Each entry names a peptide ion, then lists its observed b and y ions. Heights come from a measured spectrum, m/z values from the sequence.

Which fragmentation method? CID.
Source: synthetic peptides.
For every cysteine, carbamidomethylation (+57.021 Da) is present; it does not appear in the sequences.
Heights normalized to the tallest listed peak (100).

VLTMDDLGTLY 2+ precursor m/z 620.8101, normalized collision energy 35
```text
295.165(100) y2
1059.539(93) b10
946.455(71) b9
182.081(38) y1
788.386(27) b7
566.318(18) y5
453.234(16) y4
560.275(16) b5
796.372(16) y7
681.345(14) y6
675.302(12) b6
927.413(11) y8
314.207(9) b3
445.248(7) b4
845.407(7) b8
396.213(5) y3
213.160(4) b2
1028.460(2) y9
```

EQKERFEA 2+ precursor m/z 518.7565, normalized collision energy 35
```text
454.235(100) y7^2
474.233(100) b7^2
651.310(63) y5
779.405(57) y6
390.206(39) y6^2
258.108(15) b2
522.267(13) y4
386.203(9) b3
409.711(9) b6^2
366.166(7) y3
671.347(7) b5
818.416(6) b6
219.098(4) y2
261.637(2) y4^2
```

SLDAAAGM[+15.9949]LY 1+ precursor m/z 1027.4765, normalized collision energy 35
```text
846.403(100) b9
733.319(52) b8
570.259(32) y5
827.360(17) y8
712.333(14) y7
529.262(13) b6
641.296(13) y6
442.201(5) y3
586.283(5) b7
499.222(4) y4
458.225(3) b5
316.150(1) b3
```

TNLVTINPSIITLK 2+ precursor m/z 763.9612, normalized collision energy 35
```text
1099.672(100) y10
885.540(73) y8
998.624(35) y9
771.497(34) y7
1198.741(28) y11
329.182(24) b3
428.250(21) b4
642.382(16) b6
474.329(12) y4
656.416(9) y12^2
529.298(8) b5
361.245(7) y3
756.425(5) b7
1166.678(5) b11
1053.594(4) b10
1311.825(4) y12
216.098(3) b2
674.445(3) y6
260.197(2) y2
599.874(2) y11^2
1380.810(2) b13
550.340(1) y10^2
```

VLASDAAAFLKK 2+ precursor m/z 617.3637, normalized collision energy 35
```text
1021.568(100) y10
511.287(96) y10^2
567.830(50) y11^2
950.531(42) y9
748.472(32) y7
863.499(22) y8
213.160(20) b2
677.434(19) y6
535.360(13) y4
606.397(13) y5
475.769(10) y9^2
486.256(10) b5
1087.615(10) b11
959.520(9) b10
275.208(8) y2
846.436(8) b9
284.197(7) b3
374.739(5) y7^2
388.292(5) y3
371.229(4) b4
557.293(4) b6
699.367(4) b8
544.311(2) b11^2
628.330(2) b7
1134.652(2) y11
339.221(1) y6^2
```

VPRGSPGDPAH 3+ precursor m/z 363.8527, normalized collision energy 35
```text
496.215(100) y5
297.138(46) y6^2
383.696(46) b8^2
324.167(38) y3
497.283(27) b5
326.182(12) b7^2
439.194(11) y4
156.077(10) y1
297.672(9) b6^2
447.215(5) y9^2
162.587(3) y3^2
220.100(3) y4^2
248.611(3) y5^2
467.741(3) b10^2
593.268(3) y6
651.357(3) b7
227.114(2) y2
432.222(2) b9^2
353.230(1) b3
594.336(1) b6
```